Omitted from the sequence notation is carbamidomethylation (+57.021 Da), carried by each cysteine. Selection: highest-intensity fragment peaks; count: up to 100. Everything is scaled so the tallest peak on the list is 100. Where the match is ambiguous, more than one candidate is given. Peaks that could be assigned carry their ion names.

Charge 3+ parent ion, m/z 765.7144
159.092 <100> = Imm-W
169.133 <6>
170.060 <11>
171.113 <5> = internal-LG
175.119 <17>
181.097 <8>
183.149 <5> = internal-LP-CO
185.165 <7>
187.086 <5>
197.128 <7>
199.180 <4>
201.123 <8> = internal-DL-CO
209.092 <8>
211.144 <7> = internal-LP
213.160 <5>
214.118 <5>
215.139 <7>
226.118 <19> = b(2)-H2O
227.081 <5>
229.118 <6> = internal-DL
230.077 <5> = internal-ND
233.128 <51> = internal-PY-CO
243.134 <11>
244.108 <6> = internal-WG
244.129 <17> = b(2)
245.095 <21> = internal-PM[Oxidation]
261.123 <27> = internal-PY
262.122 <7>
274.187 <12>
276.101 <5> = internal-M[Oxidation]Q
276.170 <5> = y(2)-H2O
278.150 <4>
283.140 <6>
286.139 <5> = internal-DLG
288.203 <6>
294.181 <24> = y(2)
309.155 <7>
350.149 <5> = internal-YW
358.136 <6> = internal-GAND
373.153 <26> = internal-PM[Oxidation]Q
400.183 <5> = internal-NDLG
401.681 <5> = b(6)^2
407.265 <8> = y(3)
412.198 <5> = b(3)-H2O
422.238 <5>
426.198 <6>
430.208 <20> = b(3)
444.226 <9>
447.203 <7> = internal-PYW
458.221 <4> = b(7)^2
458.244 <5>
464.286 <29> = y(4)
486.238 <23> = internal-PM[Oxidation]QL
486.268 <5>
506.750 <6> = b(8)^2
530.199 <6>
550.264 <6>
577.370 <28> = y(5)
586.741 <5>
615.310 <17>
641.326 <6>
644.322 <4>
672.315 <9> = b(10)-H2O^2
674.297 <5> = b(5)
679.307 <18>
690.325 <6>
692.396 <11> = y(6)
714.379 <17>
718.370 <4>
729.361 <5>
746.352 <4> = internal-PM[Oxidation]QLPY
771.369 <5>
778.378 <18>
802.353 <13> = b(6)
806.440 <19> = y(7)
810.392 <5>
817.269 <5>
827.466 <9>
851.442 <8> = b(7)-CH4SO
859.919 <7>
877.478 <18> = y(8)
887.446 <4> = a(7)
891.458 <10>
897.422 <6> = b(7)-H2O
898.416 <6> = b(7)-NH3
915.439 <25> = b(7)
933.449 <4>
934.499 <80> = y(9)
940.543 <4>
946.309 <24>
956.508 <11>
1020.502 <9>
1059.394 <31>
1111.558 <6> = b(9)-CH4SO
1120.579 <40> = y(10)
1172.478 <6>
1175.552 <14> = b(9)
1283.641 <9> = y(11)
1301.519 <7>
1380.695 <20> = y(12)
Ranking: {"DKWPM[Oxidation]QLPYWGANDLGLFK": 0.99}
PTMs: oxidation on M5
Chemical formula: C109H155N25O28S
Share of listed intensity explained: 65%
Cleavages seen: 15 of 18
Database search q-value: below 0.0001
Protein's organism: Aliivibrio salmonicida
Measured neutral mass: 2294.121 Da
Order not shown by the fragments: D1-K2, P4-M5, F18-K19

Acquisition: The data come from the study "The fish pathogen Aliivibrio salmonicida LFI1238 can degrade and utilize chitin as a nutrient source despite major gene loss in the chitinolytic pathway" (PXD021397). This sample is of Aliivibrio salmonicida LFI1238 origin. The study tests whether the fish pathogen Aliivibrio salmonicida LFI1238 can degrade and use chitin despite gene decay in its chitinolytic pathway. Proteomics was done on cultures grown on beta-chitin as the sole carbon source, split into supernatant, cell pellet and substrate-bound fractions, to detect the chitinase and lytic polysaccharide monooxygenases. Sample details: strain: LFI1238; medium: minimal medium with 1% beta-chitin as sole carbon source; time: mid-exponential phase. The peptides come from proteins digested with trypsin. Instrument: Q Exactive; fragmentation: HCD.